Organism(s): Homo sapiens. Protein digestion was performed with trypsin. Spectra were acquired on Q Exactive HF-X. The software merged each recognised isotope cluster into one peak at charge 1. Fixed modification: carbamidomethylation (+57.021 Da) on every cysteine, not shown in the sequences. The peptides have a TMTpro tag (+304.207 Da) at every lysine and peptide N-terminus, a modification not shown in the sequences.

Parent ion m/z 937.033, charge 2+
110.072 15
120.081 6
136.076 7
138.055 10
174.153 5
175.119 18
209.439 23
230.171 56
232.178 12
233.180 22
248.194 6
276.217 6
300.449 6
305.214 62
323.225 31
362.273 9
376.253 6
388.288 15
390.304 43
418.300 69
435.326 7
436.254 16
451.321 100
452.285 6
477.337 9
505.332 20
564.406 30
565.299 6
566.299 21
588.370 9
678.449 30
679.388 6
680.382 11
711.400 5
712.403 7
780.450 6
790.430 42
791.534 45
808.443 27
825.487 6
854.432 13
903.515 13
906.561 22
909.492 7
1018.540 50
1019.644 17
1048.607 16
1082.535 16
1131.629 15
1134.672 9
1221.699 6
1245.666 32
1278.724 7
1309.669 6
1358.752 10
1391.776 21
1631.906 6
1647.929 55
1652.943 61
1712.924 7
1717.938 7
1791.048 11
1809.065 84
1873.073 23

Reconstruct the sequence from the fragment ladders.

For the precursor at m/z 937.033 in charge state 2+, the neutral mass is 1872.051 Da.

The y ladder begins at 19.018 (water plus a proton) and is read from the C-terminus:
y1 451.321: +432.303 = K(+304.21)
y2 564.406: +113.085 = L/I
y3 678.449: +114.043 = N
y4 791.534: +113.085 = L/I
y5 906.561: +115.027 = D
y6 1019.644: +113.083 = L/I
y7 1134.672: +115.028 = D
y8 1221.699: +87.027 = S
From the final y ion to the full peptide (MH+): 651.36 = an unassigned stretch

b series, N-terminal residue first, counted from a proton (1.007):
b1 418.300: +417.293 = L/I with the terminal +304.21
b2 505.332: +87.032 = S
b 854.432: +349.100 = an unassigned stretch
b 1082.535: +228.103 = possibly D + L/I, or E + V, or M + P, or N + N
b 1309.669: +227.134 = possibly A + R, or L/I + N, or Q + V
Remainder from the last b ion to MH+ minus water: 545.38 = possibly K(+304.21) + L/I

b 505.332 plus y 1221.699 differs from the neutral mass plus two protons by 147.03 = M(+15.99)

Peptide: ISM[Oxidation]SDIDLNLK | calculated mass: 1872.052 Da. The masses do not tell L from I, so that choice is not read from the ladders.

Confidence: firm
Interpreted peaks: {"305.214": "tag ion", "390.304": "a_1", "418.300": "b_1", "451.321": "y_1", "477.337": "a_2", "505.332": "b_2", "564.406": "y_2", "588.370": "b_3-CH4SO", "678.449": "y_3", "790.430": "b_5-CH4SO", "791.534": "y_4", "854.432": "b_5", "903.515": "b_6-CH4SO", "906.561": "y_5", "1018.540": "b_7-CH4SO", "1019.644": "y_6", "1082.535": "b_7", "1131.629": "b_8-CH4SO", "1134.672": "y_7", "1221.699": "y_8", "1245.666": "b_9-CH4SO", "1309.669": "b_9", "1358.752": "b_10-CH4SO", "1391.776": "y_10-CH4SO", "1873.073": "precursor"}